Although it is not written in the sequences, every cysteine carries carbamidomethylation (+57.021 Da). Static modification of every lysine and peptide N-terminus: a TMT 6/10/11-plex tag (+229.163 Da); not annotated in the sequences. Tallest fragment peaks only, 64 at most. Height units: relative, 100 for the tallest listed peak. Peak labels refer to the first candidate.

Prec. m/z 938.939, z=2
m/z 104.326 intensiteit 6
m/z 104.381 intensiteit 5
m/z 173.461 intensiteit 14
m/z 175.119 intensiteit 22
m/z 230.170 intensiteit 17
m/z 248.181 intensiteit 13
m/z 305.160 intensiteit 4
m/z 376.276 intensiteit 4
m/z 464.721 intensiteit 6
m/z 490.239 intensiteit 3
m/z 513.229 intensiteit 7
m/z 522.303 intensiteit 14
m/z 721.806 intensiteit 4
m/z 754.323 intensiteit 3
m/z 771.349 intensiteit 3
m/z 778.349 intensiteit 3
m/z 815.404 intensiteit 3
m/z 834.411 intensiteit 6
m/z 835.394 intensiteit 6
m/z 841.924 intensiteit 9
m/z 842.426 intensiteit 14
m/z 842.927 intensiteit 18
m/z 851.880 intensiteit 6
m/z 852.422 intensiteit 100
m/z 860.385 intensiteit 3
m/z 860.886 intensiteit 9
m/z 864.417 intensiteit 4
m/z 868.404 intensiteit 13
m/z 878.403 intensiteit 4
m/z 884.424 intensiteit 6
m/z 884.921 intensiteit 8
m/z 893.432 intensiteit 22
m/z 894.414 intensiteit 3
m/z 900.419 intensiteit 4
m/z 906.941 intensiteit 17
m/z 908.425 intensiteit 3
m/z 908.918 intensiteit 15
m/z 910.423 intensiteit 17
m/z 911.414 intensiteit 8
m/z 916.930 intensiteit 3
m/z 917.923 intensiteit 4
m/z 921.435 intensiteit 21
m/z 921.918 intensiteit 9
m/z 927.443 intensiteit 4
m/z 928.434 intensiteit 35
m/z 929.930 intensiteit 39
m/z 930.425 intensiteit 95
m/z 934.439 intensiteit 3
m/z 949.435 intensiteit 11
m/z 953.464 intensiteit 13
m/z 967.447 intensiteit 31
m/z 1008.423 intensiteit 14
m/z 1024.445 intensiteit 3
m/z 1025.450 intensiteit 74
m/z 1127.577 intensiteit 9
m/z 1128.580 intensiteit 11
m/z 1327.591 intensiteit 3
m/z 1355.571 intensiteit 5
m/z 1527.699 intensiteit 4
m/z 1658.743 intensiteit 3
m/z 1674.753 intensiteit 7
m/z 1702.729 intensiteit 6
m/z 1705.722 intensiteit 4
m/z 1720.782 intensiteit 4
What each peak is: 175.119 -> y1 | 522.303 -> y4 | 852.422 -> y8 | 967.447 -> y9 | 754.323 -> b4 | 910.423 -> b5 | 1025.450 -> b6 | 1355.571 -> b10 | 721.806 -> b11^2+ | 778.349 -> b12^2+ | 851.880 -> b13^2+ | 305.160 -> y2-NH3 | 834.411 -> y8-H2O | 835.394 -> y8-NH3 | 949.435 -> y9-H2O | 1008.423 -> b6-NH3 | 929.930 -> parent-H2O^2+ | 930.425 -> parent-NH3^2+ | 230.170 -> tag ion
Proposed peptides:
- GCCFRN[+0.9840]GGSESLFR - very strong
Modifications: deamidation on N6
Formula: C75[13C]4H122N23[15N]O25S2
Calculated monoisotopic mass: 1875.8559 Da
Bonds covered: 7 of 13
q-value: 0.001
Measured neutral mass: 1875.863 Da
Stretches of unproven order: G1-F4, G7-E10

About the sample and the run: This one is from Homo sapiens. Experimental condition: material: sperm from semen; clinical group: normal. Proteolysis was carried out with trypsin. Instrument: Orbitrap Fusion (fragmentation by HCD).